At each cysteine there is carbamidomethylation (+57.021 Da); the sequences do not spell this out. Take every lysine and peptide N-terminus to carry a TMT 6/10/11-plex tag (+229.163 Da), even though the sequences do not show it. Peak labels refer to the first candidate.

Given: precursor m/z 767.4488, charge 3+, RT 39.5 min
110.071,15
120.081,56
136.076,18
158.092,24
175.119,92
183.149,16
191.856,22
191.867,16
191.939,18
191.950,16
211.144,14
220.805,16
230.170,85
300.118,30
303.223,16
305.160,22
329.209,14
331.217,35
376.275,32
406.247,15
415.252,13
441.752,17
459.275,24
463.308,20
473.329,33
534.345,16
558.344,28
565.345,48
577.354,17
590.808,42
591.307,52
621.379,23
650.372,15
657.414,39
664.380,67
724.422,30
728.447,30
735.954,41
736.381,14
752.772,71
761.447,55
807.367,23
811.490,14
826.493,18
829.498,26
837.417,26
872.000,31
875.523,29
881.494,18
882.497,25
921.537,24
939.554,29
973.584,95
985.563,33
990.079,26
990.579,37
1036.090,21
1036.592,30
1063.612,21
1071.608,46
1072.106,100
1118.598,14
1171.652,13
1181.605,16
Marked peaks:
y1+: 175.119
y8+: 973.584
y9++: 565.345
y15++: 872.000
y16++: 921.537
y17++: 985.563
b1+: 331.217
b2+: 459.275
b3+: 558.344
b4+: 657.414
b5+: 728.447
b6+: 829.498
b9+: 1171.652
b10++: 664.380
b14++: 875.523
b15++: 939.554
b16++: 990.079
b17++: 1063.612
y1-NH3+: 158.092
y2-NH3+: 305.160
b6-H2O+: 811.490
a1+: 303.223
parent-H2O+++: 761.447
internal PI-CO: 183.149
internal PI: 211.144
imm. F: 120.081
tag ion: 230.170
b16++ isotope: 990.579
Candidate: TQVVATVNERPILVQTFR
P(correct): 0.99
Modified residues: only the fixed ones | Molecular formula: C100[13C]4H175N28[15N]O29 | Calculated monoisotopic mass: 2299.3215 Da | Error: +1.3 ppm | Backbone bonds with an ion: 12 of 17 | Protein: Periplasmic chaperone PpiD (DQK91_00200, A0A6P1ZM27)

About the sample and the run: The sample derives from Oceanidesulfovibrio marinus. Recorded for this sample: run type: fraction series; strain: CS1; material: cells. The proteins were cleaved with trypsin. MS/MS on Q Exactive Plus, fragmentation by HCD.